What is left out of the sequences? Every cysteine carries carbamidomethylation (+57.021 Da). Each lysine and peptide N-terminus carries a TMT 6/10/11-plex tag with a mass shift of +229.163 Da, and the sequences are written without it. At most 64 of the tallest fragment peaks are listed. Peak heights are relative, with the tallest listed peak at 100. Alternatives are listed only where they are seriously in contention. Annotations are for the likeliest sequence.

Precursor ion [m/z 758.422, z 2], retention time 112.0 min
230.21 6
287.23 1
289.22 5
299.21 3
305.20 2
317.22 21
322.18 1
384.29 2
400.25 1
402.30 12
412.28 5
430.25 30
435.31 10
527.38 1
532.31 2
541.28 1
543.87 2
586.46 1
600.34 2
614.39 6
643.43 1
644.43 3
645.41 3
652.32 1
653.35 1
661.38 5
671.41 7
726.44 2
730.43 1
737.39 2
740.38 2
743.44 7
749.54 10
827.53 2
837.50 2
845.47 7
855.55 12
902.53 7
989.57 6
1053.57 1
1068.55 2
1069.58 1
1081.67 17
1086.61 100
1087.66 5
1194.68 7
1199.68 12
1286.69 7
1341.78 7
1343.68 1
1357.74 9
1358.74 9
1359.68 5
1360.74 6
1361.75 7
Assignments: a1 = 289.22, b1 = 317.22, y2 = 322.18, a2 = 402.30, b2-H2O = 412.28, b2 = 430.25, y3 = 435.31, b3 = 527.38, y11++ = 600.34, b4 = 614.39, y5-NH3 = 644.43, y5 = 661.38, b5 = 671.41, y6-H2O = 730.43, p-H2O++ = 749.54, b7-H2O = 837.50, y7 = 845.47, b7 = 855.55, y8 = 902.53, y9 = 989.57, y10-H2O = 1068.55, b9 = 1081.67, y10 = 1086.61, y10 isotope = 1087.66, b10 = 1194.68, y11 = 1199.68, b11 = 1341.78
Matches:
1) SLPSGPSPEIFR | high
Modified residues: only the fixed ones
Formula: C66[13C]4H111N16[15N]O20
Cleavages seen: 9 of 11

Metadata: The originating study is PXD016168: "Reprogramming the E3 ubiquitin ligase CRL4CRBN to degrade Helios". Species sampled: Homo sapiens. Conditions of this sample: run type: fraction series; strain: Jurkat; material: cells; health: T-cell acute lymphoblastic leukemia cell line; time: 4 hours; tmt channels: vehicle (DMSO) x3, ALV1 1 µM, ALV2 1 µM; fraction: 7. The protein sample was treated with trypsin for digestion. Precursors were fragmented using CID; instrument: Orbitrap Fusion Lumos. Fragment tolerance: 0.5 m/z.